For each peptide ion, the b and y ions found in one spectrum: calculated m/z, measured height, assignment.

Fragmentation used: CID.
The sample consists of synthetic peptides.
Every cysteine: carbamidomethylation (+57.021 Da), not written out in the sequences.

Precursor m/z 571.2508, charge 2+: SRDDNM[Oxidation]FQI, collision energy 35
* mz=244.14; h=2; id=b2+
* mz=260.16; h=5; id=y2+
* mz=359.17; h=2; id=b3+
* mz=368.14; h=2; id=b6++
* mz=407.23; h=5; id=y3+
* mz=441.67; h=15; id=b7++
* mz=474.19; h=6; id=b4+
* mz=505.70; h=100; id=b8++
* mz=527.73; h=1; id=y8++
* mz=554.26; h=7; id=y4+
* mz=588.24; h=3; id=b5+
* mz=668.31; h=1; id=y5+
* mz=735.27; h=18; id=b6+
* mz=783.33; h=1; id=y6+
* mz=882.34; h=18; id=b7+
* mz=898.36; h=2; id=y7+
* mz=1010.40; h=8; id=b8+

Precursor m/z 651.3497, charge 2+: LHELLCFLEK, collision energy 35
* mz=251.15; h=42; id=b2+
* mz=276.16; h=3; id=y2+
* mz=380.19; h=27; id=b3+
* mz=383.70; h=1; id=b6++
* mz=389.24; h=3; id=y3+
* mz=457.23; h=1; id=b7++
* mz=493.28; h=10; id=b4+
* mz=526.28; h=1; id=y8++
* mz=536.31; h=6; id=y4+
* mz=578.30; h=3; id=b9++
* mz=594.81; h=66; id=y9++
* mz=606.36; h=17; id=b5+
* mz=696.34; h=24; id=y5+
* mz=766.39; h=4; id=b6+
* mz=809.42; h=25; id=y6+
* mz=913.46; h=5; id=b7+
* mz=922.51; h=39; id=y7+
* mz=1026.54; h=8; id=b8+
* mz=1051.55; h=100; id=y8+
* mz=1155.59; h=8; id=b9+
* mz=1188.61; h=1; id=y9+

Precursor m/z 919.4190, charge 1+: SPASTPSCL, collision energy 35
* mz=292.13; h=7; id=y2+
* mz=343.16; h=1; id=b4+
* mz=379.16; h=4; id=y3+
* mz=444.21; h=6; id=b5+
* mz=476.22; h=100; id=y4+
* mz=541.26; h=2; id=b6+
* mz=577.27; h=15; id=y5+
* mz=628.29; h=7; id=b7+
* mz=664.30; h=7; id=y6+
* mz=735.33; h=4; id=y7+
* mz=788.32; h=7; id=b8+
* mz=832.39; h=3; id=y8+

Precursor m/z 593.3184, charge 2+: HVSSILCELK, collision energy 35
* mz=237.13; h=27; id=b2+
* mz=260.20; h=12; id=y2+
* mz=319.19; h=2; id=b6++
* mz=324.17; h=3; id=b3+
* mz=388.22; h=21; id=y6++
* mz=389.24; h=8; id=y3+
* mz=399.20; h=5; id=b7++
* mz=411.20; h=3; id=b4+
* mz=463.72; h=6; id=b8++
* mz=475.25; h=4; id=y8++
* mz=520.27; h=19; id=b9++
* mz=524.28; h=8; id=b5+
* mz=549.27; h=20; id=y4+
* mz=637.37; h=10; id=b6+
* mz=662.35; h=7; id=y5+
* mz=775.44; h=8; id=y6+
* mz=797.40; h=6; id=b7+
* mz=862.47; h=15; id=y7+
* mz=926.44; h=30; id=b8+
* mz=949.50; h=100; id=y8+
* mz=1039.52; h=27; id=b9+
* mz=1048.57; h=25; id=y9+

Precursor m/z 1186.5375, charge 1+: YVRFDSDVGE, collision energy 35
* mz=419.18; h=4; id=y4+
* mz=419.24; h=4; id=b3+
* mz=506.21; h=1; id=y5+
* mz=566.31; h=2; id=b4+
* mz=621.24; h=1; id=y6+
* mz=681.34; h=43; id=b5+
* mz=768.30; h=3; id=y7+
* mz=768.37; h=3; id=b6+
* mz=883.39; h=100; id=b7+
* mz=924.41; h=2; id=y8+
* mz=982.46; h=6; id=b8+
* mz=1023.47; h=1; id=y9+
* mz=1039.48; h=7; id=b9+

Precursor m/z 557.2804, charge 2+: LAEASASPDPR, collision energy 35
* mz=175.12; h=3; id=y1+
* mz=185.13; h=4; id=b2+
* mz=272.17; h=100; id=y2+
* mz=286.15; h=1; id=y5++
* mz=314.17; h=5; id=b3+
* mz=365.18; h=1; id=y7++
* mz=385.21; h=9; id=b4+
* mz=387.20; h=1; id=y3+
* mz=400.70; h=1; id=y8++
* mz=465.22; h=9; id=y9++
* mz=472.24; h=9; id=b5+
* mz=484.25; h=28; id=y4+
* mz=500.74; h=1; id=y10++
* mz=543.28; h=24; id=b6+
* mz=571.28; h=36; id=y5+
* mz=630.31; h=20; id=b7+
* mz=642.32; h=20; id=y6+
* mz=727.36; h=1; id=b8+
* mz=729.35; h=22; id=y7+
* mz=800.39; h=12; id=y8+
* mz=842.39; h=87; id=b9+
* mz=929.43; h=7; id=y9+
* mz=939.44; h=1; id=b10+
* mz=1000.47; h=1; id=y10+

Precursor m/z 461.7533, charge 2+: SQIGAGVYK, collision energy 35
* mz=147.11; h=1; id=y1+
* mz=216.10; h=59; id=b2+
* mz=233.64; h=1; id=y4++
* mz=269.16; h=1; id=y5++
* mz=297.67; h=1; id=y6++
* mz=310.18; h=8; id=y2+
* mz=329.18; h=23; id=b3+
* mz=354.21; h=1; id=y7++
* mz=386.20; h=2; id=b4+
* mz=409.24; h=4; id=y3+
* mz=418.24; h=3; id=y8++
* mz=466.27; h=6; id=y4+
* mz=514.26; h=1; id=b6+
* mz=537.30; h=7; id=y5+
* mz=594.32; h=83; id=y6+
* mz=613.33; h=4; id=b7+
* mz=707.41; h=100; id=y7+
* mz=776.39; h=2; id=b8+
* mz=835.47; h=1; id=y8+

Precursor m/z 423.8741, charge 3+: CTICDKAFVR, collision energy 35
* mz=175.12; h=7; id=y1+
* mz=211.13; h=2; id=y3++
* mz=246.65; h=4; id=y4++
* mz=262.09; h=11; id=b2+
* mz=274.19; h=13; id=y2+
* mz=310.70; h=9; id=y5++
* mz=368.21; h=12; id=y6++
* mz=375.17; h=7; id=b3+
* mz=421.26; h=1; id=y3+
* mz=448.23; h=42; id=y7++
* mz=492.29; h=21; id=y4+
* mz=504.77; h=100; id=y8++
* mz=535.20; h=4; id=b4+
* mz=548.25; h=1; id=b9++
* mz=555.29; h=39; id=y9++
* mz=620.39; h=2; id=y5+
* mz=650.23; h=4; id=b5+
* mz=735.41; h=1; id=y6+
* mz=778.32; h=2; id=b6+
* mz=849.36; h=1; id=b7+
* mz=895.45; h=1; id=y7+
* mz=1008.53; h=1; id=y8+

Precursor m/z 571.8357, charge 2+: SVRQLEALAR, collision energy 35
* mz=175.12; h=18; id=y1+
* mz=187.11; h=5; id=b2+
* mz=246.16; h=7; id=y2+
* mz=280.16; h=1; id=y5++
* mz=343.21; h=23; id=b3+
* mz=357.20; h=2; id=b6++
* mz=359.24; h=8; id=y3+
* mz=392.72; h=15; id=b7++
* mz=400.73; h=1; id=y7++
* mz=430.28; h=100; id=y4+
* mz=449.26; h=5; id=b8++
* mz=471.27; h=7; id=b4+
* mz=478.79; h=13; id=y8++
* mz=528.32; h=8; id=y9++
* mz=559.32; h=31; id=y5+
* mz=584.35; h=8; id=b5+
* mz=672.40; h=34; id=y6+
* mz=713.39; h=92; id=b6+
* mz=784.43; h=37; id=b7+
* mz=800.46; h=61; id=y7+
* mz=897.52; h=51; id=b8+
* mz=956.56; h=1; id=y8+
* mz=968.55; h=68; id=b9+

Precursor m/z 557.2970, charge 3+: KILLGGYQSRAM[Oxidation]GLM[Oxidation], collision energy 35
* mz=166.05; h=8; id=y1+
* mz=242.19; h=1; id=b2+
* mz=263.19; h=1; id=b5++
* mz=279.14; h=1; id=y2+
* mz=291.70; h=1; id=b6++
* mz=336.16; h=7; id=y3+
* mz=355.27; h=1; id=b3+
* mz=373.23; h=1; id=b7++
* mz=399.19; h=1; id=y7++
* mz=437.26; h=2; id=b8++
* mz=463.22; h=2; id=y8++
* mz=468.35; h=2; id=b4+
* mz=480.78; h=1; id=b9++
* mz=483.19; h=3; id=y4+
* mz=525.38; h=3; id=b5+
* mz=544.75; h=1; id=y9++
* mz=558.83; h=1; id=b10++
* mz=573.26; h=1; id=y10++
* mz=582.40; h=1; id=b6+
* mz=594.35; h=4; id=b11++
* mz=601.77; h=2; id=y11++
* mz=658.31; h=2; id=y12++
* mz=667.87; h=40; id=b12++
* mz=696.38; h=11; id=b13++
* mz=710.33; h=1; id=y6+
* mz=714.85; h=1; id=y13++
* mz=745.46; h=5; id=b7+
* mz=752.92; h=100; id=b14++
* mz=771.39; h=2; id=y14++
* mz=797.36; h=4; id=y7+
* mz=873.52; h=1; id=b8+
* mz=925.42; h=1; id=y8+
* mz=960.55; h=1; id=b9+
* mz=1088.49; h=1; id=y9+
* mz=1116.65; h=1; id=b10+
* mz=1145.51; h=1; id=y10+
* mz=1187.69; h=1; id=b11+
* mz=1315.61; h=1; id=y12+
* mz=1391.75; h=1; id=b13+

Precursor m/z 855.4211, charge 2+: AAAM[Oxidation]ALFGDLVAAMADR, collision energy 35
* mz=290.15; h=6; id=y2+
* mz=361.15; h=15; id=b4+
* mz=361.18; h=15; id=y3+
* mz=423.73; h=1; id=y8++
* mz=432.19; h=7; id=b5+
* mz=481.24; h=16; id=y9++
* mz=492.22; h=32; id=y4+
* mz=545.28; h=31; id=b6+
* mz=563.26; h=46; id=y5+
* mz=583.29; h=2; id=y11++
* mz=634.30; h=79; id=y6+
* mz=675.35; h=3; id=y13++
* mz=692.34; h=52; id=b7+
* mz=733.37; h=30; id=y7+
* mz=748.87; h=8; id=y14++
* mz=749.37; h=17; id=b8+
* mz=784.38; h=22; id=y15++
* mz=819.90; h=7; id=y16++
* mz=846.45; h=77; id=y8+
* mz=864.39; h=5; id=b9+
* mz=961.48; h=18; id=y9+
* mz=977.48; h=20; id=b10+
* mz=1018.50; h=100; id=y10+
* mz=1076.54; h=52; id=b11+
* mz=1147.58; h=38; id=b12+
* mz=1165.57; h=88; id=y11+
* mz=1218.62; h=28; id=b13+
* mz=1278.65; h=27; id=y12+
* mz=1349.66; h=34; id=b14+
* mz=1349.69; h=34; id=y13+
* mz=1420.70; h=9; id=b15+
* mz=1496.72; h=1; id=y14+
* mz=1535.72; h=3; id=b16+